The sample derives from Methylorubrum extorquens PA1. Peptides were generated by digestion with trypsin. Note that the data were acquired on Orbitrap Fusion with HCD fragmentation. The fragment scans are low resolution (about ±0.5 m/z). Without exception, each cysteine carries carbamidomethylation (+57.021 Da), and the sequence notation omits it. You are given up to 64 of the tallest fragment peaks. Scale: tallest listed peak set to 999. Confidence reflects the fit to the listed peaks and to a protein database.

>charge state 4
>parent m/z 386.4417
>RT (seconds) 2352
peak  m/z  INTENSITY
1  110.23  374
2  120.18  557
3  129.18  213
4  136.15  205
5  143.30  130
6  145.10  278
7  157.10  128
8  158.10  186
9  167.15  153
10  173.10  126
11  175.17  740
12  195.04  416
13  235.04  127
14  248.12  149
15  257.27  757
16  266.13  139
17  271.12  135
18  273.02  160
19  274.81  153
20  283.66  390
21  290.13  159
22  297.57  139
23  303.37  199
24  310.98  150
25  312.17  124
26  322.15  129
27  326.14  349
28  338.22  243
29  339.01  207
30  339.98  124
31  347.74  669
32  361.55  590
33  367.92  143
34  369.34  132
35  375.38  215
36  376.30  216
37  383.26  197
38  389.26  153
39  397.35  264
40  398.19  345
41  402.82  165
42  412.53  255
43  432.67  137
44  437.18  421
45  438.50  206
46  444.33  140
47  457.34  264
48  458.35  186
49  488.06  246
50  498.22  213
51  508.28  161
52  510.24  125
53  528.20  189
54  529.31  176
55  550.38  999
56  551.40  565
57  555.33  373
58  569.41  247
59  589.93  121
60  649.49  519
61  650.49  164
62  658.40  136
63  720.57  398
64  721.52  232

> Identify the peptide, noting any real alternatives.
TAGHFDGHAVLFDR
Chance of being right: 99%

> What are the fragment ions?
175.17 (y1), 290.13 (y2), 437.18 (y3), 550.38 (y4), 649.49 (y5), 720.57 (y6), 173.10 (b2), 412.53 (b8++), 145.10 (a2), 110.23 (immonium H), 120.18 (immonium F), 650.49 (y5 M+1)